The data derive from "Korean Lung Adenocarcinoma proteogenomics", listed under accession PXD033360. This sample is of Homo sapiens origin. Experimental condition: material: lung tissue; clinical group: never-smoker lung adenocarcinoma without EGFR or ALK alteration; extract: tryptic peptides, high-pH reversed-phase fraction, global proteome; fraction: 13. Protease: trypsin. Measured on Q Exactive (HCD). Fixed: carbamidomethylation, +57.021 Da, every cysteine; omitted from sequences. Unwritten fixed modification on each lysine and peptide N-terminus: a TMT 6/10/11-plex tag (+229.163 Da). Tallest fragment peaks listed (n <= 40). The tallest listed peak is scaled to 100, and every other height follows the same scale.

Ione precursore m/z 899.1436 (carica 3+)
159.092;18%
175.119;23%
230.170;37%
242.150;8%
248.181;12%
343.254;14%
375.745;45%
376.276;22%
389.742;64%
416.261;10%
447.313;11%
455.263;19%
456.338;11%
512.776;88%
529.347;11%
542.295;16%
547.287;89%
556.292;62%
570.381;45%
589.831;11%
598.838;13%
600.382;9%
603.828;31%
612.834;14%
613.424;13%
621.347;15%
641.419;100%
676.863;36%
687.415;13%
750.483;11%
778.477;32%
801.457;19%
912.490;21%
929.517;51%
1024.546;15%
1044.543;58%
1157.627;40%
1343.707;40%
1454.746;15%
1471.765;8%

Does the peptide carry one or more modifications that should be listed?
Nope.

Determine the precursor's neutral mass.
From (m/z − 1.00728) × 3 we get 2694.409 Da.

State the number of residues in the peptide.
Residues: 21.

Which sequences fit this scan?
ILNAHMDSLQWIDQNSALLQR
Assignment confidence: 0.99

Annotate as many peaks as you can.
W immonium: 159.092
y_1: 175.119
whole tag: 230.170
int LQ: 242.150
b_1: 343.254
b_5^2+: 389.742
y_3: 416.261
b_6^2+: 455.263
b_2: 456.338
b_7^2+: 512.776
y_4: 529.347
b_8-H2O^2+: 547.287
b_8^2+: 556.292
b_3: 570.381
y_5: 600.382
b_9-H2O^2+: 603.828
b_9^2+: 612.834
a_4: 613.424
b_4: 641.419
b_10^2+: 676.863
y_6: 687.415
a_5: 750.483
b_5: 778.477
y_7: 801.457
y_8-NH3: 912.490
y_8: 929.517
b_7: 1024.546
y_9: 1044.543
y_10: 1157.627
y_11: 1343.707
y_12-NH3: 1454.746
y_12: 1471.765

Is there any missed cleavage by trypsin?
It has none.

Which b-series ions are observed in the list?
b1, b2, b3, b4, b5, b6, b7, b8, b9 and b10.

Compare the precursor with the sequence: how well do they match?
Compared with the calculated m/z (899.1444), the error amounts to -0.9 ppm.